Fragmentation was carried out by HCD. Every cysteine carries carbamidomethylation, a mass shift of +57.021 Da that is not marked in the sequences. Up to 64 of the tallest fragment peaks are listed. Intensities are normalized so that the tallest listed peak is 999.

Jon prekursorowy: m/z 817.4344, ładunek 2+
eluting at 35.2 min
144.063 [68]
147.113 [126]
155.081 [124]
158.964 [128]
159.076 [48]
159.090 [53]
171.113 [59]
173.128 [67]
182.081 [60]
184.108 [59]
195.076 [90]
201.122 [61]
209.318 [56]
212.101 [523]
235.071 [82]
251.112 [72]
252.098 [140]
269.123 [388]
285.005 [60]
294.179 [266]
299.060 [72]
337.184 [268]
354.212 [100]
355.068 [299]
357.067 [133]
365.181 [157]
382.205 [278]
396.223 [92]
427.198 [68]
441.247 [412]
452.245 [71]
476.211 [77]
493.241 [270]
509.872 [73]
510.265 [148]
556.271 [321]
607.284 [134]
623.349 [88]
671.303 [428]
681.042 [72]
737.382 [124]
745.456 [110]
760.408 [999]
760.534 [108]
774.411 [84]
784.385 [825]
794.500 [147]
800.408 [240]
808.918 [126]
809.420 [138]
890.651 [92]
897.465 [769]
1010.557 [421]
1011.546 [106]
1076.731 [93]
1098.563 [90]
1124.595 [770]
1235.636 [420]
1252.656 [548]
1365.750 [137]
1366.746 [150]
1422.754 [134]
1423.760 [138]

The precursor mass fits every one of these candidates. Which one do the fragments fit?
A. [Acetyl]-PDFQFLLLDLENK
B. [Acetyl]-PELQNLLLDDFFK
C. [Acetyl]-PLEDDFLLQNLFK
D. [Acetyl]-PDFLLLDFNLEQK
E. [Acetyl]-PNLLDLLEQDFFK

Answer: B

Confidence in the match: 0.90
Peaks accounted for:
147.113	y1
294.179	y2
441.247	y3
510.265	b4
556.271	y4
671.303	y5
737.382	b6
784.385	y6
808.918	precursor-NH3^2
809.420	precursor-NH3^2 M+1
897.465	y7
1010.557	y8
1124.595	y9
1235.636	y10-NH3
1252.656	y10
1365.750	y11
1366.746	y11 M+1